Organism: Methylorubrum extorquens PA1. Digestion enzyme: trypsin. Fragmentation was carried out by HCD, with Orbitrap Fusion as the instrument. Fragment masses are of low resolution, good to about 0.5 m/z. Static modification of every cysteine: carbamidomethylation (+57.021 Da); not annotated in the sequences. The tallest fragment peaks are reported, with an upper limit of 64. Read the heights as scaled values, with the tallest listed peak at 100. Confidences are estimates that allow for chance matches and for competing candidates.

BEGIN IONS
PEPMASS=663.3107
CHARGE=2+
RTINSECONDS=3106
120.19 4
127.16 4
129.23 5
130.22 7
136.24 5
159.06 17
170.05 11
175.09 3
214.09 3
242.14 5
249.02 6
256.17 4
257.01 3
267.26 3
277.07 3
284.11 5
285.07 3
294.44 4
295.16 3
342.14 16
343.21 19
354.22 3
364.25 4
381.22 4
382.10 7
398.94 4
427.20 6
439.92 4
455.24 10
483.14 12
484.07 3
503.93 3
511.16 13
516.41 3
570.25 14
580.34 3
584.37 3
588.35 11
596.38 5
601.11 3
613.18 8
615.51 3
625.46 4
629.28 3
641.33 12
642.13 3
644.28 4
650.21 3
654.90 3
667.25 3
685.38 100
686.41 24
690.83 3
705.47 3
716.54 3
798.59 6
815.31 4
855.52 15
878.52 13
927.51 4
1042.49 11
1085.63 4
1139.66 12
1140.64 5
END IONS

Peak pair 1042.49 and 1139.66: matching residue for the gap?
With a residue mass of 97.05, proline (P) matches the gap of 97.17.

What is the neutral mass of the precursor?
Computed: 1324.607 Da. Method: (m/z − 1.00728) × 2.

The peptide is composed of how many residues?
12 residues in total.

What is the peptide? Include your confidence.
- WPDELPPSGGDR [99%]

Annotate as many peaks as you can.
y1	175.09
y6	588.35
y7	685.38
y7^2	343.21
y8	798.59
y9	927.51
y10	1042.49
y11	1139.66
b2	284.11
b5	641.33
y9-H2O^2	455.24
b3-H2O	381.22
a2	256.17
y11^2 or y6-H2O	570.25
b5+i	642.13
y7+i	686.41
y11+i	1140.64

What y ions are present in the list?
y1, y6, y7, y8, y9, y10 and y11.

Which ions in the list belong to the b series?
b2 and b5.

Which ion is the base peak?
For m/z 685.38, the assignment is y7: the last 7 residues (PPSGGDR), charge 1+.

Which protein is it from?
Putative transcriptional regulator, cold shock protein (TK0001_2794, A0A1P8QSU0), residues 24 to 35; the same sequence is also encoded elsewhere (other genes: 1).